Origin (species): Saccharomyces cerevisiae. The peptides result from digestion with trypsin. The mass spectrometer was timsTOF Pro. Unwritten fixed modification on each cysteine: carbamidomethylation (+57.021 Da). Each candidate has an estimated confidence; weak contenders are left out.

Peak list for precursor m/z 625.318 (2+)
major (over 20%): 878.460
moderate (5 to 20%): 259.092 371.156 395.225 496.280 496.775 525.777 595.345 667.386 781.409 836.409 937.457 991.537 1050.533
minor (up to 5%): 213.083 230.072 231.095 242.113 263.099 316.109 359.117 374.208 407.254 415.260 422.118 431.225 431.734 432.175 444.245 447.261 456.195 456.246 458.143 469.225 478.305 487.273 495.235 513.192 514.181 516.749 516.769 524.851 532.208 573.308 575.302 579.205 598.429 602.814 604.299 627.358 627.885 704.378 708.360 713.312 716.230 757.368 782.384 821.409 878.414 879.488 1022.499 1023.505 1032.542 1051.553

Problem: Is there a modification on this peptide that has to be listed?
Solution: No, there is none to report.

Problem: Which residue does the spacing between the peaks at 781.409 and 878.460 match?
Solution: The interval measures 97.051 and matches proline (P), residue mass 97.053.

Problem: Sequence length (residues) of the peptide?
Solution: It has 11 residues.

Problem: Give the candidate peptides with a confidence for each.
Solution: EELPDASLFTK
Posterior probability: 99%

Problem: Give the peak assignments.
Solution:
- 395.225: y3+ +FTK
- 595.345: y5+ +SL
- 781.409: y7+ +DA
- 878.460: y8+ +P
- 991.537: y9+ +L
- 496.280: y9++
- 259.092: b2+ +EE
- 469.225: b4+ +LP
- 431.225: y8-NH3++
- 487.273: y9-H2O++
- 231.095: a2+
- 371.156: PDAS internal

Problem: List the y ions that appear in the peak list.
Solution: y3, y5, y7, y8 and y9.

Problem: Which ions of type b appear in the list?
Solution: b2 and b4.

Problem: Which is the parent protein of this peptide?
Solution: Nucleus-vacuole junction protein 2 (NVJ2, Q06833), residues 176 to 186.

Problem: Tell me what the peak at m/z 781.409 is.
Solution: It is y7+ at m/z 781.409: the last 7 residues (DASLFTK), charge 1+.